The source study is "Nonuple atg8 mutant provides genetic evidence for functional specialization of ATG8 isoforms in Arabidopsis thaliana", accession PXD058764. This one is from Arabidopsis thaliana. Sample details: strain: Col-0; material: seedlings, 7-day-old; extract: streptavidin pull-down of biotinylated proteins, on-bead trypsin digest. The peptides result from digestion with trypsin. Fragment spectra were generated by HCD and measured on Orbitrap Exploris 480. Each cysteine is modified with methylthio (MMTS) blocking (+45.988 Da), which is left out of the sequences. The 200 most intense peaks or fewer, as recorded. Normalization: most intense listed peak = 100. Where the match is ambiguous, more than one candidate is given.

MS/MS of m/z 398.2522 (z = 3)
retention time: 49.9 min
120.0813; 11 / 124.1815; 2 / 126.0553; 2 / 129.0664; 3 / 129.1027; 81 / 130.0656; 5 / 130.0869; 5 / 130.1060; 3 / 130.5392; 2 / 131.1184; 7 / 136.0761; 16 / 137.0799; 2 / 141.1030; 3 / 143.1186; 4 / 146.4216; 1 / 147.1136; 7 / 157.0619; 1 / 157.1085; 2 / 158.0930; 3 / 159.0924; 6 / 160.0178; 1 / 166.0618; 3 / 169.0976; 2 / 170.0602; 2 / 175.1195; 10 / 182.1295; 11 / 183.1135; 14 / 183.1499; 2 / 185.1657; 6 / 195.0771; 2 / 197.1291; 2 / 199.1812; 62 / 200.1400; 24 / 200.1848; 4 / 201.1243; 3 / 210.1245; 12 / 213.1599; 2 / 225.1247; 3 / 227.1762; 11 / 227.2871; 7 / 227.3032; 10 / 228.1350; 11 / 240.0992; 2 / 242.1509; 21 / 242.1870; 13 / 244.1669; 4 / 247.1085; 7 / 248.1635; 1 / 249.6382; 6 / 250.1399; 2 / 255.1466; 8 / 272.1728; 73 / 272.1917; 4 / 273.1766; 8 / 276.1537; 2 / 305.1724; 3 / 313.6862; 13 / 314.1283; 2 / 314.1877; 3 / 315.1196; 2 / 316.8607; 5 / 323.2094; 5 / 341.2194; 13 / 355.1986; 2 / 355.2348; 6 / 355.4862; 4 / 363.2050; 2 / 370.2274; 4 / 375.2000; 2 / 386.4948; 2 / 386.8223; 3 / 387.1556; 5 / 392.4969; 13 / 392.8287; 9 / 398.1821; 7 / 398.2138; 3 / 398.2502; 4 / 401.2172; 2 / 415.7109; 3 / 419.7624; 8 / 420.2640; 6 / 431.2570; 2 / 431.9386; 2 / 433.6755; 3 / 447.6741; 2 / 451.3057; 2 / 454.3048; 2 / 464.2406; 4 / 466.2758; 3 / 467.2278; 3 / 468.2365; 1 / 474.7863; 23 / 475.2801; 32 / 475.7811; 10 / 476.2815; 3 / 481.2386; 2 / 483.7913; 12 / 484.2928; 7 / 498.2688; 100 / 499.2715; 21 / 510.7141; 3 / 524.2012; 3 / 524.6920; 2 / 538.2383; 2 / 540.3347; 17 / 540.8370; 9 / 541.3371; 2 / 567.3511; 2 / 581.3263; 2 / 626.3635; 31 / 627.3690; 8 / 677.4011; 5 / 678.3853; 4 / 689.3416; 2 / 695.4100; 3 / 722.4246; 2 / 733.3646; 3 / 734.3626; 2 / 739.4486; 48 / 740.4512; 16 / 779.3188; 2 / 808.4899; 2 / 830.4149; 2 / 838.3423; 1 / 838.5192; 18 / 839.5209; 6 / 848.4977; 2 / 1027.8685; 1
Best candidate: LLQVLKPEPR 0.99
Modifications: none; Chemical formula: C55H97N15O14; Calculated mass: 1191.7339 Da; Precursor mass error: +0.7 ppm; Matched intensity: 64%; Cleavages seen: 9 of 9; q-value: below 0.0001; Measured neutral mass: 1191.735 Da; Order not shown by the fragments: none
Fragment assignments:
175.1195,y(1)
272.1728,y(2)
401.2172,y(3)
498.2688,y(4)
249.6382,y(4)²⁺
626.3635,y(5)
313.6862,y(5)²⁺
739.4486,y(6)
370.2274,y(6)²⁺
838.5192,y(7)
419.7624,y(7)²⁺
483.7913,y(8)²⁺
540.3347,y(9)²⁺
227.1762,b(2)
355.2348,b(3)
454.3048,b(4)
157.1085,y(1)-H2O
158.0930,y(1)-NH3
255.1466,y(2)-NH3
481.2386,y(4)-NH3
305.1724,y(5)-NH3²⁺
722.4246,y(6)-NH3
474.7863,y(8)-H2O²⁺
475.2801,y(8)-NH3²⁺
199.1812,a(2)
398.2502,parent³⁺
185.1657,int VL-CO
200.1400,int QV-CO
213.1599,int VL
228.1350,int QV
242.1509,int LQ
242.1870,int LK
341.2194,int LQV
355.1986,int KPE
200.1848,a(2) M+1
250.1399,y(4)²⁺ M+1
273.1766,y(2) M+1
314.1877,y(5)²⁺ M+1
420.2640,y(7)²⁺ M+1
475.7811,y(8)-NH3²⁺ M+1
476.2815,y(8)-NH3²⁺ M+2
484.2928,y(8)²⁺ M+1
499.2715,y(4) M+1
540.8370,y(9)²⁺ M+1
541.3371,y(9)²⁺ M+2
627.3690,y(5) M+1
740.4512,y(6) M+1
839.5209,y(7) M+1